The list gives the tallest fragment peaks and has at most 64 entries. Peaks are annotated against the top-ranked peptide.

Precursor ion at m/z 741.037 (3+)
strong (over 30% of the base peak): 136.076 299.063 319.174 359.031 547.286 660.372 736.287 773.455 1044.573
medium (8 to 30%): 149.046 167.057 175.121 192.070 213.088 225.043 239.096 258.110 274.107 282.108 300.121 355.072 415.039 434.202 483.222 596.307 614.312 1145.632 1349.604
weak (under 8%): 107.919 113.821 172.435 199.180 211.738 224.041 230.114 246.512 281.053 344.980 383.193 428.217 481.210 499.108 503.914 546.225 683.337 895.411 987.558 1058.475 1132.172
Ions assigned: 175.121: y1, 319.174: y3, 434.202: y4, 547.286: y5, 660.372: y6, 773.455: y7, 987.558: y9, 1044.573: y10, 1145.632: y11, 258.110: b2, 428.217: b4, 614.312: b6, 1349.604: b13, 596.307: b6-H2O, 895.411: b9-H2O, 1058.475: b10-H2O, 230.114: a2, 213.088: int(PD), 274.107: int(TGD), 282.108: int(PDS-H2O), 300.121: int(PDS), 136.076: imm. Y
Sequences that fit:
1. QEGISVPDSYTGDVILLDGSR (confidence 99%)
Modified residues: none; Formula: C95H153N25O36; Calculated mass: 2220.0910 Da; Explained intensity: 56%; Bond coverage: 13 of 20; Measured neutral mass: 2220.089 Da; Residues the ladder does not order: Q1-E2, G3-I4, S5-V6, P7-Y10, G19-S20

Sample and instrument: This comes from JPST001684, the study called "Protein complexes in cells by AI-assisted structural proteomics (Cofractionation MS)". Sample origin: Bacillus subtilis subsp. subtilis str. 168. Sample details: strain: 168. Protein digestion was performed with trypsin. Instrument of acquisition: Q Exactive.